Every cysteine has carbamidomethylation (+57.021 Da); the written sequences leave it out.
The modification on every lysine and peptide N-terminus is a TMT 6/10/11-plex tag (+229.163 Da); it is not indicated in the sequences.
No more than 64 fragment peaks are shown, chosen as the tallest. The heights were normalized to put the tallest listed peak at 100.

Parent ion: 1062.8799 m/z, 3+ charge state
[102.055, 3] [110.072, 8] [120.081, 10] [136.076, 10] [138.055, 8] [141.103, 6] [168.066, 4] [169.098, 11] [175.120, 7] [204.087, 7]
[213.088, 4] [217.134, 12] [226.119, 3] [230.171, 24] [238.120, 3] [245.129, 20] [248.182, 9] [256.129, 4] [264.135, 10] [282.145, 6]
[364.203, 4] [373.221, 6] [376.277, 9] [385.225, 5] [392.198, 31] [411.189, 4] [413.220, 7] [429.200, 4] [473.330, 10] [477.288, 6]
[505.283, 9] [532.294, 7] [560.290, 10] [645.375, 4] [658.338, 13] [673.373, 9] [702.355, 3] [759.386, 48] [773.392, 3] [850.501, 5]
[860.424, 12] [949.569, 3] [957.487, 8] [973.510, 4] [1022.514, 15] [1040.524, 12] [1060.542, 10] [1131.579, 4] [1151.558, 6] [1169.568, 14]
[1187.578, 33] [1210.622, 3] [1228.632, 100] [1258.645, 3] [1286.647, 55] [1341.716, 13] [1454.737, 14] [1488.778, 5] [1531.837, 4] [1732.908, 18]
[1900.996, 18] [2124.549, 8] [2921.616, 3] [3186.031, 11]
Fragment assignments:
175.12 → y1+
373.22 → y3+
702.36 → y6+
773.39 → y7+
860.42 → y8+
973.51 → y9+
1060.54 → y10+
1131.58 → y11+
1228.63 → y12+
1341.72 → y13+
1488.78 → y14+
1732.91 → y16+
1901.00 → y18+
658.34 → b4+
759.39 → b5+
957.49 → b7+
1187.58 → b9+
1286.65 → b10+
1454.74 → b12+
1210.62 → y12-H2O+
1040.52 → b8-H2O+
1169.57 → b9-H2O+
1258.65 → a10+
141.10 → internal PA-CO
169.10 → internal PA
217.13 → internal PF-CO
238.12 → internal PAS-H2O
245.13 → internal PF
256.13 → internal PAS
392.20 → internal PFF
413.22 → internal PAPF
429.20 → internal ETPT
505.28 → internal PFFL
560.29 → internal PAPFF
673.37 → internal PAPFFL
102.06 → imm(E)
120.08 → imm(F)
230.17 → intact tag
Proposed peptide: NQGETPTTEVPAPFFLPASLSANNTPTR
Certainty: 0.99
Other possibilities: none
Intensity explained: 77%; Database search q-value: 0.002; Protein: Cell division cycle protein 23 homolog (CDC23, Q9UJX2); Residues: 558-585; Protein's organism: Homo sapiens; Precursor neutral mass: 3185.618 Da; Order not fixed by the main ion series: N1-E4, P6-T7, T8-E9, P11-A12, P13-F14, N23-T25, P26-T27

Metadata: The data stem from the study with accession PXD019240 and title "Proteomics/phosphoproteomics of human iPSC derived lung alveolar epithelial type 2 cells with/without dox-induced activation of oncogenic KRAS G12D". Sample source (organism): Homo sapiens. The proteins had been digested by trypsin. The peptides were measured on Q Exactive HF-X. The software merged each recognised isotope cluster into one peak at charge 1.